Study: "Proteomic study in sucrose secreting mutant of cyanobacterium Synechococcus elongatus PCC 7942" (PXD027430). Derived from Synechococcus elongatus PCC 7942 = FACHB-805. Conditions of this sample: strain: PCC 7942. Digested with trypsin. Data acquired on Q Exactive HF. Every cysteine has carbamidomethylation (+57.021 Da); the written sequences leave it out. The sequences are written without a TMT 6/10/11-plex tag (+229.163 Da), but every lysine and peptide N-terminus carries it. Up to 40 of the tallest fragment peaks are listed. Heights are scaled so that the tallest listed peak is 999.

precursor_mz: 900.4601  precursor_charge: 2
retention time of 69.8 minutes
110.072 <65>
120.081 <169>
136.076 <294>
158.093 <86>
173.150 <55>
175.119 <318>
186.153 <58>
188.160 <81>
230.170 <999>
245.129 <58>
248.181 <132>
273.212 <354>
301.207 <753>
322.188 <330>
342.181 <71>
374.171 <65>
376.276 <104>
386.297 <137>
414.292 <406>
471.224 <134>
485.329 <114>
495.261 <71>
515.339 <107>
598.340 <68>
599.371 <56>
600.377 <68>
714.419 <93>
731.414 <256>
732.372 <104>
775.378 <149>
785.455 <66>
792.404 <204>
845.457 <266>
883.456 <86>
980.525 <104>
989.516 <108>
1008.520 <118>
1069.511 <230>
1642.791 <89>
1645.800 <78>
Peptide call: ALTTDNYPPFEFR
Conf.: high
Not ruled out: none found
Modified residues: only the fixed ones | Formula: C81[13C]4H123N18[15N]O24 | Calculated mass: 1798.9093 Da | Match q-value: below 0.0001 | Order not shown by the fragments: T4-D5, P8-E11
Interpreted peaks:
y_1	175.119
y_2	322.188
y_6	792.404
y_8	1069.511
b_1	301.207
b_2	414.292
b_3	515.339
b_5	731.414
b_6	845.457
b_7	1008.520
y_1-NH3	158.093
y_6-NH3	775.378
a_1	273.212
a_2	386.297
a_7	980.525
PF internal	245.129
PPF internal	342.181
PFE internal	374.171
PPFE internal	471.224
Imm-F	120.081
Imm-Y	136.076
intact tag	230.170